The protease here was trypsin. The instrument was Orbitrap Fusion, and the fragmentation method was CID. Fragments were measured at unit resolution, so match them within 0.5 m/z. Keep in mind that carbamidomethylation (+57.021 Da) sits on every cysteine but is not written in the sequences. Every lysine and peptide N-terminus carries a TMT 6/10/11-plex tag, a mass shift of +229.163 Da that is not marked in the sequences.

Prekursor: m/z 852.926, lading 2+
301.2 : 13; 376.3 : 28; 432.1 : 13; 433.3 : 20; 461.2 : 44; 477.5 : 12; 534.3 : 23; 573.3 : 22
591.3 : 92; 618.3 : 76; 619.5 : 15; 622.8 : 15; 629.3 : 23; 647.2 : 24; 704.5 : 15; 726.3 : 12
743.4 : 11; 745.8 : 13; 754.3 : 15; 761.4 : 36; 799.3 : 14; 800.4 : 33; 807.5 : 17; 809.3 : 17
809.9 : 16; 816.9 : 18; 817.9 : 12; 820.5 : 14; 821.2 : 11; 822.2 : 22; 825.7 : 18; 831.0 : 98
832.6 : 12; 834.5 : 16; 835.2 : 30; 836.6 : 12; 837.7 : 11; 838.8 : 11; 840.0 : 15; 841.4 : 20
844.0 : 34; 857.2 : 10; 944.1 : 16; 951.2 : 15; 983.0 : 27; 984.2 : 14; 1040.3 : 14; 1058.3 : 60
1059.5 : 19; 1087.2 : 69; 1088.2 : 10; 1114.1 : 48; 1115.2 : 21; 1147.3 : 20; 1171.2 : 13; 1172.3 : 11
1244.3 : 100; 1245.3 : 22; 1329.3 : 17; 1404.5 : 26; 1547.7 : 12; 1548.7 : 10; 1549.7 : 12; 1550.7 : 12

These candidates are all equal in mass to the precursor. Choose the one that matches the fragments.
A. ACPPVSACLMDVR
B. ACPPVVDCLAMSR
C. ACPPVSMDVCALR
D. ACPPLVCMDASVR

C, i.e. ACPPVSMDVCALR. The b and y ion matches total 9 for A, 8 for B, 11 for C and 8 for D.

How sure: 99%
Peak annotations: 1244.3 is y11, 618.3 is y5, 1087.2 is b8, 461.2 is b2, 844.0 is precursor-H2O^2, 1404.5 is y12, 1245.3 is y11+i, 841.4 is b6, 1147.3 is y10, 433.3 is a2, 622.8 is y11^2, 754.3 is b5, 951.2 is y8, 301.2 is b1, 726.3 is a5, 1088.2 is b8+i